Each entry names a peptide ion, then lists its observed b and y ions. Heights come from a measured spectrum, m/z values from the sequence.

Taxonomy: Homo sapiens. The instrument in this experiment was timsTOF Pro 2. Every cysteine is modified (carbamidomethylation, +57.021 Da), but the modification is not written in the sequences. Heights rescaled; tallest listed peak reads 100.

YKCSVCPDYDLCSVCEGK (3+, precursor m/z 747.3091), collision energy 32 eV
pic 204.134 intensité 14 [y2]; pic 292.166 intensité 29 [b2]; pic 333.177 intensité 15 [y3]; pic 399.667 intensité 40 [b6(2+)]; pic 420.173 intensité 30 [y7(2+)];
pic 452.196 intensité 39 [b3]; pic 476.715 intensité 49 [y8(2+)]; pic 493.208 intensité 69 [y4]; pic 505.707 intensité 51 [b8(2+)]; pic 534.228 intensité 53 [y9(2+)];
pic 539.228 intensité 8 [b4]; pic 587.239 intensité 26 [b9(2+)]; pic 592.276 intensité 23 [y5]; pic 615.760 intensité 8 [y10(2+)]; pic 638.297 intensité 41 [b5];
pic 644.752 intensité 47 [b10(2+)]; pic 679.308 intensité 100 [y6]; pic 701.294 intensité 15 [b11(2+)]; pic 721.800 intensité 51 [y12(2+)]; pic 781.310 intensité 23 [b12(2+)];
pic 798.327 intensité 27 [b6]; pic 801.815 intensité 35 [y13(2+)]; pic 824.826 intensité 12 [b13(2+)]; pic 839.339 intensité 41 [y7]; pic 895.380 intensité 8 [b7];
pic 952.423 intensité 55 [y8]; pic 1010.407 intensité 35 [b8]; pic 1038.928 intensité 29 [y17(2+)]; pic 1067.450 intensité 44 [y9]; pic 1173.470 intensité 24 [b9];
pic 1230.513 intensité 28 [y10]; pic 1288.497 intensité 34 [b10]; pic 1345.540 intensité 25 [y11]; pic 1401.581 intensité 6 [b11]; pic 1442.593 intensité 18 [y12];
pic 1561.612 intensité 6 [b12]

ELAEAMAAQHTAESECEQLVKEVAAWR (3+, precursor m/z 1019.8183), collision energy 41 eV
pic 443.214 intensité 78 [b4]; pic 479.777 intensité 45 [y8(2+)]; pic 503.272 intensité 24 [y4]; pic 600.348 intensité 40 [y10(2+)]; pic 602.341 intensité 89 [y5];
pic 716.328 intensité 12 [b7]; pic 731.383 intensité 12 [y6]; pic 787.365 intensité 42 [b8]; pic 859.478 intensité 44 [y7]; pic 1072.016 intensité 67 [y18(2+)];
pic 1136.045 intensité 100 [y19(2+)]; pic 1207.082 intensité 25 [y21(2+)]

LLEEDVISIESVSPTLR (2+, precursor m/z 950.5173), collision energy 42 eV
pic 356.218 intensité 74 [b3]; pic 485.261 intensité 37 [b4]; pic 486.303 intensité 80 [y4]; pic 573.336 intensité 67 [y5]; pic 600.288 intensité 96 [b5];
pic 672.404 intensité 63 [y6]; pic 699.356 intensité 100 [b6]; pic 759.436 intensité 39 [y7]; pic 812.440 intensité 14 [b7]; pic 888.479 intensité 50 [y8];
pic 899.472 intensité 37 [b8]; pic 1001.563 intensité 71 [y9]; pic 1088.595 intensité 60 [y10]; pic 1141.599 intensité 30 [b10]; pic 1201.679 intensité 14 [y11];
pic 1300.747 intensité 14 [y12]; pic 1327.699 intensité 14 [b12]; pic 1415.774 intensité 33 [y13]; pic 1673.859 intensité 17 [y15]

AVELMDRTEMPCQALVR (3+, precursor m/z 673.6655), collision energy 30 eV
pic 300.155 intensité 16 [b3]; pic 413.239 intensité 29 [b4]; pic 422.229 intensité 100 [y7(2+)]; pic 458.309 intensité 28 [y4]; pic 458.731 intensité 23 [b8(2+)];
pic 487.749 intensité 31 [y8(2+)]; pic 544.280 intensité 43 [b5]; pic 586.367 intensité 30 [y5]; pic 680.845 intensité 32 [y11(2+)]; pic 738.358 intensité 15 [y12(2+)];
pic 746.398 intensité 18 [y6]; pic 803.879 intensité 15 [y13(2+)]; pic 843.451 intensité 42 [y7]; pic 860.421 intensité 25 [y14(2+)]; pic 916.456 intensité 8 [b8];
pic 924.942 intensité 56 [y15(2+)]; pic 1045.498 intensité 18 [b9]

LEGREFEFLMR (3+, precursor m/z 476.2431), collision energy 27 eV
pic 293.153 intensité 68 [b5(2+)]; pic 306.159 intensité 72 [y2]; pic 419.243 intensité 83 [y3]; pic 486.236 intensité 62 [y7(2+)]; pic 566.312 intensité 36 [y4];
pic 592.798 intensité 67 [y9(2+)]; pic 657.319 intensité 100 [y10(2+)]

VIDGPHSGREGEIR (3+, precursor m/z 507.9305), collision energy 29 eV
pic 288.203 intensité 41 [y2]; pic 452.236 intensité 34 [y8(2+)]; pic 474.267 intensité 25 [y4]; pic 520.765 intensité 48 [y9(2+)]; pic 569.292 intensité 31 [y10(2+)];
pic 597.802 intensité 51 [y11(2+)]; pic 603.310 intensité 54 [y5]; pic 619.320 intensité 43 [b6]; pic 655.316 intensité 100 [y12(2+)]; pic 711.858 intensité 17 [y13(2+)];
pic 763.373 intensité 15 [b8]

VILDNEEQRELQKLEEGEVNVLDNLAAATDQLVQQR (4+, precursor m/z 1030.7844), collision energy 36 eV
pic 303.178 intensité 19 [y2]; pic 386.227 intensité 55 [y6(2+)]; pic 431.236 intensité 66 [y3]; pic 494.265 intensité 100 [y8(2+)]; pic 530.305 intensité 48 [y4];
pic 600.820 intensité 49 [y11(2+)]; pic 643.389 intensité 55 [y5]; pic 771.447 intensité 49 [y6]; pic 854.965 intensité 52 [b14(2+)]; pic 886.474 intensité 96 [y7];
pic 984.008 intensité 48 [b16(2+)]; pic 987.522 intensité 51 [y8]; pic 1012.518 intensité 90 [b17(2+)]; pic 1058.559 intensité 70 [y9]; pic 1077.040 intensité 14 [b18(2+)];
pic 1126.574 intensité 56 [b19(2+)]; pic 1129.596 intensité 14 [y10]; pic 1200.633 intensité 31 [y11]; pic 1206.604 intensité 44 [y22(2+)]; pic 1226.601 intensité 31 [b10];
pic 1233.130 intensité 65 [b21(2+)]; pic 1289.672 intensité 14 [b22(2+)]; pic 1347.185 intensité 36 [b23(2+)]; pic 1391.223 intensité 47 [y25(2+)]; pic 1404.207 intensité 31 [b24(2+)];
pic 1460.749 intensité 45 [b25(2+)]; pic 1496.267 intensité 56 [b26(2+)]; pic 1531.786 intensité 13 [b27(2+)]; pic 1567.304 intensité 30 [b28(2+)]

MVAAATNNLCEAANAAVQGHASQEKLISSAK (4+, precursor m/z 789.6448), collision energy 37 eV
pic 231.116 intensité 66 [b2]; pic 302.153 intensité 72 [b3]; pic 373.190 intensité 61 [b4]; pic 392.214 intensité 29 [y4]; pic 444.228 intensité 80 [b5];
pic 505.298 intensité 55 [y5]; pic 581.327 intensité 39 [y11(2+)]; pic 618.382 intensité 12 [y6]; pic 649.857 intensité 12 [y12(2+)]; pic 659.318 intensité 27 [b7];
pic 742.397 intensité 29 [y14(2+)]; pic 746.477 intensité 16 [y7]; pic 773.361 intensité 30 [b8]; pic 827.450 intensité 63 [y16(2+)]; pic 862.968 intensité 57 [y17(2+)];
pic 886.445 intensité 35 [b9]; pic 919.990 intensité 55 [y18(2+)]; pic 955.508 intensité 33 [y19(2+)]; pic 991.027 intensité 66 [y20(2+)]; pic 1055.548 intensité 43 [y21(2+)];
pic 1090.610 intensité 60 [y10]; pic 1135.563 intensité 59 [y22(2+)]; pic 1161.647 intensité 28 [y11]; pic 1192.105 intensité 100 [y23(2+)]; pic 1483.786 intensité 27 [y14]

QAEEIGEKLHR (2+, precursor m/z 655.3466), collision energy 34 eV
pic 312.178 intensité 60 [y2]; pic 425.262 intensité 13 [y3]; pic 458.188 intensité 34 [b4]; pic 553.357 intensité 100 [y4]; pic 682.399 intensité 14 [y5];
pic 739.421 intensité 52 [y6]; pic 852.505 intensité 60 [y7]; pic 1110.590 intensité 35 [y9]

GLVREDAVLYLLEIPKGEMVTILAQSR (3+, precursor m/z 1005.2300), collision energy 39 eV
pic 262.151 intensité 100 [y2]; pic 558.806 intensité 68 [b10(2+)]; pic 574.331 intensité 16 [y5]; pic 615.348 intensité 71 [b11(2+)]; pic 670.352 intensité 34 [b6];
pic 671.890 intensité 49 [b12(2+)]; pic 715.395 intensité 66 [y13(2+)]; pic 736.411 intensité 14 [b13(2+)]; pic 893.001 intensité 13 [y16(2+)]; pic 1147.614 intensité 78 [y10];
pic 1204.635 intensité 29 [y11]; pic 1429.783 intensité 60 [y13]

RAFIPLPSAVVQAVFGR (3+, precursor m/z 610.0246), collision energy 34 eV
pic 293.179 intensité 100 [b5(2+)]; pic 441.763 intensité 77 [b8(2+)]; pic 478.277 intensité 49 [y4]; pic 488.298 intensité 74 [b4]; pic 549.314 intensité 65 [y5];
pic 675.898 intensité 17 [b13(2+)]; pic 677.373 intensité 51 [y6]; pic 698.435 intensité 87 [b6]; pic 725.432 intensité 19 [b14(2+)]; pic 776.441 intensité 45 [y7];
pic 875.510 intensité 67 [y8]; pic 882.520 intensité 67 [b8]; pic 946.547 intensité 74 [y9]; pic 953.557 intensité 48 [b9]; pic 1033.579 intensité 32 [y10];
pic 1052.625 intensité 14 [b10]; pic 1130.632 intensité 35 [y11]

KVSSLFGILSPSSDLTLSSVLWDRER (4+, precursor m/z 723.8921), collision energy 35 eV
pic 304.162 intensité 12 [y2]; pic 360.208 intensité 28 [b7(2+)]; pic 381.188 intensité 31 [y5(2+)]; pic 460.263 intensité 14 [y3]; pic 473.292 intensité 20 [b9(2+)];
pic 515.319 intensité 16 [b5]; pic 530.780 intensité 15 [y8(2+)]; pic 574.296 intensité 20 [y9(2+)]; pic 575.290 intensité 5 [y4]; pic 630.838 intensité 27 [y10(2+)];
pic 662.387 intensité 22 [b6]; pic 681.362 intensité 100 [y11(2+)]; pic 719.409 intensité 48 [b7]; pic 737.904 intensité 6 [y12(2+)]; pic 795.418 intensité 12 [y13(2+)];
pic 832.493 intensité 34 [b8]; pic 838.934 intensité 13 [y14(2+)]; pic 874.453 intensité 29 [y6]; pic 882.450 intensité 27 [y15(2+)]; pic 930.976 intensité 54 [y16(2+)];
pic 945.577 intensité 16 [b9]; pic 960.520 intensité 8 [b19(2+)]; pic 974.492 intensité 34 [y17(2+)]; pic 1031.034 intensité 46 [y18(2+)]; pic 1032.609 intensité 27 [b10];
pic 1116.087 intensité 5 [y20(2+)]; pic 1189.621 intensité 16 [y21(2+)]

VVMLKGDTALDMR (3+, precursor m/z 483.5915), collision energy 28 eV
pic 306.159 intensité 100 [y2]; pic 421.186 intensité 31 [y3]; pic 503.753 intensité 28 [y9(2+)]; pic 534.270 intensité 22 [y4]; pic 605.308 intensité 7 [y5];
pic 625.815 intensité 30 [y11(2+)]; pic 706.355 intensité 32 [y6]; pic 821.382 intensité 22 [y7]; pic 878.404 intensité 49 [y8]; pic 1006.499 intensité 25 [y9]